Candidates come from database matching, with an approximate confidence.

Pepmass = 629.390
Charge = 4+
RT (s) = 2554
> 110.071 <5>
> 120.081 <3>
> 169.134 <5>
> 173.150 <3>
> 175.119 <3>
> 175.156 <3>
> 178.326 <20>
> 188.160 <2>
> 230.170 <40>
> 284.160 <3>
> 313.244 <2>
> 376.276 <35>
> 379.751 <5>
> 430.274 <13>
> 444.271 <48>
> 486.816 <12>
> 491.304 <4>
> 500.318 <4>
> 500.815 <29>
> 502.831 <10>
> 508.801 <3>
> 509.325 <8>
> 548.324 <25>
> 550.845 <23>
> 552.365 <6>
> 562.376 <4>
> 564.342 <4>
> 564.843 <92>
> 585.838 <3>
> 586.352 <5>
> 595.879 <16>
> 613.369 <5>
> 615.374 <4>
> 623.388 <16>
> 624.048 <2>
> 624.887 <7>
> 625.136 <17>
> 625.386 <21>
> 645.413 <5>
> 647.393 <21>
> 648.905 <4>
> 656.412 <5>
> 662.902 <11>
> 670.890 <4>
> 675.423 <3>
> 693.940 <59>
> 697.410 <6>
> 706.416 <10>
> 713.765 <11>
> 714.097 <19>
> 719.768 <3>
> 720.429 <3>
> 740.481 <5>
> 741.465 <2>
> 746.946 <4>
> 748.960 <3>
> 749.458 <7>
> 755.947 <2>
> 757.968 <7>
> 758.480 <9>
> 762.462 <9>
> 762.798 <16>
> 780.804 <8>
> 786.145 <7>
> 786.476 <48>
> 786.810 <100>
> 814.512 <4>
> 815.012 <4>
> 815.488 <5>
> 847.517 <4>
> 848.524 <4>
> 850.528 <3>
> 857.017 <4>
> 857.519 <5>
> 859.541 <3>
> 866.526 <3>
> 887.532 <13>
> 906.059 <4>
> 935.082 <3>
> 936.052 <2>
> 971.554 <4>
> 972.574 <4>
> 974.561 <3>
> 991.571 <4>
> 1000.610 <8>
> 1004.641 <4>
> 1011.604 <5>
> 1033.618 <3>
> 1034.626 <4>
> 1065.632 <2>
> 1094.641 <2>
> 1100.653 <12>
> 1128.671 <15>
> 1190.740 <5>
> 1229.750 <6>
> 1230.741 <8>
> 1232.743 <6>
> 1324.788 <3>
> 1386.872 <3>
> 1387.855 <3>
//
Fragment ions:
mz,ion
564.843,b7++
693.940,y9++
444.271,b5++
230.170,cleaved tag
376.276,y1
500.815,b6++
548.324,y3
647.393,y4
625.386,prec-NH3++++ isotope
714.097,b15+++ isotope
625.136,prec-NH3++++
595.879,y7++
623.388,b12+++
1128.671,b7
887.532,b5
662.902,b9++
713.765,b15+++
502.831,y5++
706.416,b10++
758.480,b4
1000.610,b6
749.458,y10-NH3++
624.887,prec-H2O++++
757.968,y10++
552.365,y6++
697.410,b10-H2O++
645.413,y8++
379.751,b4++
586.352,y12+++
613.369,b8++
1190.740,y7
740.481,b4-H2O
656.412,b13+++
815.012,y11++ isotope
746.946,b11-H2O++
491.304,y2
1004.641,y5
814.512,y11++
748.960,y10-H2O++
284.160,int PVS
1324.788,b9
859.541,a5
1386.872,y9
675.423,b14+++
936.052,y14++
755.947,b11++
741.465,b4-NH3
Top hit: [TMT6plex]-GK[TMT6plex]GGEIQPVSVK[TMT6plex]VGDK[TMT6plex] (0.99)
Modifications: a TMT 6/10/11-plex tag on the N-terminus, a TMT 6/10/11-plex tag on K2, a TMT 6/10/11-plex tag on K12 and a TMT 6/10/11-plex tag on K16
Formula: C101[13C]16H200N24[15N]4O31
Monoisotopic mass: 2513.5352 Da
Matched intensity: 60%
Bonds covered: 13 of 15
From protein: 10 kDa heat shock protein, mitochondrial (HSPE1, P61604)
Protein positions: 55-70
Protein's organism: Homo sapiens
Neutral mass: 2513.531 Da
Order not shown by the fragments: G1-K2

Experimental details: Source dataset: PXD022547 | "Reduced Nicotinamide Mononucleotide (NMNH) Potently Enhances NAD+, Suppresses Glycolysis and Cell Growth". The sample was prepared from Homo sapiens. Recorded for this sample: material: cultured cells. The enzyme used for digestion was trypsin. Instrument = Orbitrap Fusion Lumos; fragmentation = HCD.